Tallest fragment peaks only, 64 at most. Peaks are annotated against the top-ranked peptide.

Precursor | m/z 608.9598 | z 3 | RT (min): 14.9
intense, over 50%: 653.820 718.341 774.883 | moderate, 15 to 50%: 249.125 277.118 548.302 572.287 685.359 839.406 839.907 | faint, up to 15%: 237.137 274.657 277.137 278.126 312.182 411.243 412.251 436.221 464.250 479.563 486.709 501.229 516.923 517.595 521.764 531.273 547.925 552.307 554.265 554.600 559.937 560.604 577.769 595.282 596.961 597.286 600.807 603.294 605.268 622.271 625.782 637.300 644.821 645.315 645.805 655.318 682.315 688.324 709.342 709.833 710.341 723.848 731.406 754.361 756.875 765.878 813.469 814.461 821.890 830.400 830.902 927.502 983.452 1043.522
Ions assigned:
249.125	a2
274.657	y4^2
277.118	b2
312.182	y2
411.243	y3
464.250	y7^2
501.229	b4-H2O
516.923	y12^3
521.764	y8^2
531.273	y4-NH3
548.302	y4
559.937	y13^3
572.287	y9^2
603.294	prec-NH3^3
644.821	y10-H2O^2
645.315	y10-NH3^2
653.820	y10^2
682.315	b5
685.359	y5
709.342	y11-H2O^2
709.833	y11-NH3^2
710.341	y11-NH3^2 M+1
718.341	y11^2
765.878	y12-H2O^2
774.883	y12^2
813.469	y6
830.400	y13-H2O^2
830.902	y13-NH3^2
839.406	y13^2
839.907	y13^2 M+1
927.502	y7
Sequences that fit: {"FELEYTDNKHHVHR": "99%"}
PTMs: none; Chemical formula: C81H117N25O24; Calculated mass: 1823.8703 Da; Precursor error: -7.0 ppm; Explained intensity: 83%; Bonds covered: 12 of 13; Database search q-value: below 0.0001; Measured neutral mass: 1823.858 Da; Residues the ladder does not order: H13-R14

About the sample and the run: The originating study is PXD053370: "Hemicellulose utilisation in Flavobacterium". The sample was prepared from Flavobacterium sp. F52. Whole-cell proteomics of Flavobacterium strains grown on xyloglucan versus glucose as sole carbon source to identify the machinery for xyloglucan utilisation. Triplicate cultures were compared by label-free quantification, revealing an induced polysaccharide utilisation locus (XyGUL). The sample: strain: DSM2064 (UW101); material: whole cells; medium: minimal A medium with xyloglucan. Digestion protease: trypsin. Which instrument? Orbitrap Fusion.